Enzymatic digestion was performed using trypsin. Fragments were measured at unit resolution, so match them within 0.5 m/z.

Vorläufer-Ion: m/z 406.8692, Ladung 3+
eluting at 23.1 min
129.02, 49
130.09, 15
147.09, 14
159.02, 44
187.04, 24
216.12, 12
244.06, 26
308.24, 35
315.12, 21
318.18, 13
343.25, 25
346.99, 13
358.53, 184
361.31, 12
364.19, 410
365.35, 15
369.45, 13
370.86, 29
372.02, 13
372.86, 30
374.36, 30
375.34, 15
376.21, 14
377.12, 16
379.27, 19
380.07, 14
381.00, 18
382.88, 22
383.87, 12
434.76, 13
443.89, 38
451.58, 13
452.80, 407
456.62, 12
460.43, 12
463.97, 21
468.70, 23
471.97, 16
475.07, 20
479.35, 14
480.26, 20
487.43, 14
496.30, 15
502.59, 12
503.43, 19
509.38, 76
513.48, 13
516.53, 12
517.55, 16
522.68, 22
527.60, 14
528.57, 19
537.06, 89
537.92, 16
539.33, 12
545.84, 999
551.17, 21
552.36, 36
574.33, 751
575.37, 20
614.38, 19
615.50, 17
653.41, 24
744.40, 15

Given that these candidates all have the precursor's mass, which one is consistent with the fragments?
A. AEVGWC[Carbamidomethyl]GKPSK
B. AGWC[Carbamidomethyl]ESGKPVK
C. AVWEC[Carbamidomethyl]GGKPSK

B, peptide AGWC[Carbamidomethyl]ESGKPVK. Matched ions (b and y): 6 for A, 15 for B and 4 for C.

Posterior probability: 99%
Labelled peaks: {"129.02": "b(2)", "159.02": "immonium W", "308.24": "y(6)(2+)", "315.12": "b(3)", "343.25": "y(3)", "358.53": "y(9)-H2O(3+) or y(9)-NH3(3+)", "372.86": "y(7)(2+)", "452.80": "y(8)(2+)", "475.07": "b(4)", "537.06": "b(10)(2+) or y(9)-H2O(2+)", "545.84": "y(9)(2+)", "574.33": "y(10)(2+)"}